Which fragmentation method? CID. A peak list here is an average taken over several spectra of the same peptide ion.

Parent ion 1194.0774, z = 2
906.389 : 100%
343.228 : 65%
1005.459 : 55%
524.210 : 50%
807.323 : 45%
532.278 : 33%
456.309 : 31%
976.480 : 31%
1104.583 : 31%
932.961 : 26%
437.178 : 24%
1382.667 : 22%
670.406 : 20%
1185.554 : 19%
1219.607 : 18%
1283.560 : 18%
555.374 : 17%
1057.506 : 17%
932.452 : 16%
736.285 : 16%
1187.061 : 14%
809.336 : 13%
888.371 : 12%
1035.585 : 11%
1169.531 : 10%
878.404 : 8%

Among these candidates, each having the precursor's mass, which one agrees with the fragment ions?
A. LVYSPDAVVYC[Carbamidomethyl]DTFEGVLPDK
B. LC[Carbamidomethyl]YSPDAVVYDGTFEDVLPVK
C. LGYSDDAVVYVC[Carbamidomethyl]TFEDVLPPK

Result: B, LC[Carbamidomethyl]YSPDAVVYDGTFEDVLPVK. Compare the matched b and y ions: 1 for A, 16 for B and 0 for C.

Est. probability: 0.99
Matched peaks: 343.228: y3; 456.309: y4; 555.374: y5; 670.406: y6; 1104.583: y10; 1219.607: y11; 1382.667: y12; 932.452: y17^2+; 1057.506: y19^2+; 437.178: b3; 524.210: b4; 736.285: b6; 807.323: b7; 906.389: b8; 1005.459: b9; 1283.560: b11; 888.371: b8-H2O; 878.404: a8; 1185.554: precursor-NH3^2+; 932.961: y17^2+ 13C